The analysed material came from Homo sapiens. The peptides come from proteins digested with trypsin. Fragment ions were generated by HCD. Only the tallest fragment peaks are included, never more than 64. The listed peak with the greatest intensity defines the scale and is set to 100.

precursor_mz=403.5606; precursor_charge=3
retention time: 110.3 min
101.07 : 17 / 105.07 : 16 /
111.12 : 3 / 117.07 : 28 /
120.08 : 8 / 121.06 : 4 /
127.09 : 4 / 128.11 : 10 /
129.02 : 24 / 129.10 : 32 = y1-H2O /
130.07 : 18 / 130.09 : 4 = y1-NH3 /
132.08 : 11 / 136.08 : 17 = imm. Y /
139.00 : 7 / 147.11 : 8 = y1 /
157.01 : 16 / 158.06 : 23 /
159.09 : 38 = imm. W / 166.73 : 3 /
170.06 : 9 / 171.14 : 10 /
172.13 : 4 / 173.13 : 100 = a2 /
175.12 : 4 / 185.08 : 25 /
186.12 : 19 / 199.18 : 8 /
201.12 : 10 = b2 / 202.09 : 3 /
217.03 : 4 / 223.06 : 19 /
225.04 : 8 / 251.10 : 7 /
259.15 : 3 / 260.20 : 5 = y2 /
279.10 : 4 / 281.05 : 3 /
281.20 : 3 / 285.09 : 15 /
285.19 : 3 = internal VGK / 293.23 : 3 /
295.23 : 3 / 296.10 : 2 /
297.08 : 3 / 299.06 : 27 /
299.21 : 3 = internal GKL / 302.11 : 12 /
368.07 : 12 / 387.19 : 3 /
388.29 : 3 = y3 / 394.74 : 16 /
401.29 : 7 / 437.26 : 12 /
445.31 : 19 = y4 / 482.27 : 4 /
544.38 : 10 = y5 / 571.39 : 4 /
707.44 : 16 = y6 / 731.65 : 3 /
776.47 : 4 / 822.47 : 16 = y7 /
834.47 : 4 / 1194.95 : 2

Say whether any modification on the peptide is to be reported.
No modification to report.

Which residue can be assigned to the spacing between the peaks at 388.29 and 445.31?
A difference of 57.02 is observed; it matches glycine (G), residue mass 57.02.

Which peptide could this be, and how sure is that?
TVWDYVGKLK
Confidence in the match: near certain
Next best: n/a

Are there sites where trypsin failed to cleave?
Total missed: 1 (after K8).

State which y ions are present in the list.
y1, y2, y3, y4, y5, y6 and y7.

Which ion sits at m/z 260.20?
Identity of m/z 260.20: y2 - the last 2 residues (LK), charge 1+.